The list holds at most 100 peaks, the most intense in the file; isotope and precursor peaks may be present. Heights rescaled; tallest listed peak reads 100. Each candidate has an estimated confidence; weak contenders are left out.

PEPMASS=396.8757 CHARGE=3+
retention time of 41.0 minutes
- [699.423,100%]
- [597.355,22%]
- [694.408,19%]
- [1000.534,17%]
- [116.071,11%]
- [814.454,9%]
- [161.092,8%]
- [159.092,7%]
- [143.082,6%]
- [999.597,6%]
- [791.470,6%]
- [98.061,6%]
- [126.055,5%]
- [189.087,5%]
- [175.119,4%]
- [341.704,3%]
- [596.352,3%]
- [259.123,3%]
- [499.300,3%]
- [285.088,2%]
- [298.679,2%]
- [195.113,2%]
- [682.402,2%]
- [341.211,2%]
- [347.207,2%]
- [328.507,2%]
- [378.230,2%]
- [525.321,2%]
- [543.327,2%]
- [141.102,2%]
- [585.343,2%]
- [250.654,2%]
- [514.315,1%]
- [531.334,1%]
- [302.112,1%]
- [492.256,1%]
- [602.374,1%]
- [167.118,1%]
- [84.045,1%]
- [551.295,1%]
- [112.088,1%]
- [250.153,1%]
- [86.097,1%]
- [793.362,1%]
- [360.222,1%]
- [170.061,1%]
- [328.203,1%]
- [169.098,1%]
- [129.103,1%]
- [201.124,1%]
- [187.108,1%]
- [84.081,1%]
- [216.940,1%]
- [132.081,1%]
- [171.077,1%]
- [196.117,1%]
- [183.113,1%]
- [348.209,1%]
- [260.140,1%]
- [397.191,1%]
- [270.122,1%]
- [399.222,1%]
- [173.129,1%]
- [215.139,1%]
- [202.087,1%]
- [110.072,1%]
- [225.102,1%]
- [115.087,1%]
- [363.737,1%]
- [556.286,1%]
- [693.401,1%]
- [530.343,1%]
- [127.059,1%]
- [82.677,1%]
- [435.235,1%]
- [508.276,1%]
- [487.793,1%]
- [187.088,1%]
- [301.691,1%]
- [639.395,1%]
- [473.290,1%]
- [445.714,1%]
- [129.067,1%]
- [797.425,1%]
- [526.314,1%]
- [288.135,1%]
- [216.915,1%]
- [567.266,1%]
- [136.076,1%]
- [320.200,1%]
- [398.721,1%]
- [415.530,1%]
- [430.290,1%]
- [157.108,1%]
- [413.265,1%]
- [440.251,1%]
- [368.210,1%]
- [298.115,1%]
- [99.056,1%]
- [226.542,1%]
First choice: STWDPATVRR (near certain, 99%)
PTMs: none; Chemical formula: C51H81N17O16; Precursor mass error: +0.5 ppm; Share of listed intensity explained: 58%; Bond coverage: 8 of 9; Source protein: Fanconi anemia group F protein (FANCF, Q9NPI8); Location: 24-33; Taxon: Homo sapiens; Neutral mass: 1187.605 Da; Residues whose order the peaks leave open: V8-R9
What each peak is: 175.119: y1; 430.290: y3; 531.334: y4; 602.374: y5; 301.691: y5^2; 699.423: y6; 814.454: y7; 1000.534: y8; 551.295: y9^2; 189.087: b2; 157.108: y1-H2O; 413.265: y3-NH3; 514.315: y4-NH3; 585.343: y5-NH3; 682.402: y6-NH3; 341.211: y6-H2O^2; 341.704: y6-NH3^2; 797.425: y7-NH3; 399.222: y7-NH3^2; 492.256: y8-NH3^2; 171.077: b2-H2O; 161.092: a2; 141.102: internal PA-CO; 169.098: internal PA; 173.129: internal TV-CO; 183.113: internal TV-H2O; 201.124: internal TV; 260.140: internal TW-CO; 270.122: internal TW-H2O; 288.135: internal TW; 302.112: internal WD; 112.088: imm. R-NH3; 159.092: imm. W

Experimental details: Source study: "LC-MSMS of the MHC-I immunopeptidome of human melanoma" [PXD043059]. organism=Homo sapiens. Experimental condition: extract: MHC class I immunoprecipitated peptides. The peptides were measured without protease digestion. Instrument | orbitrap.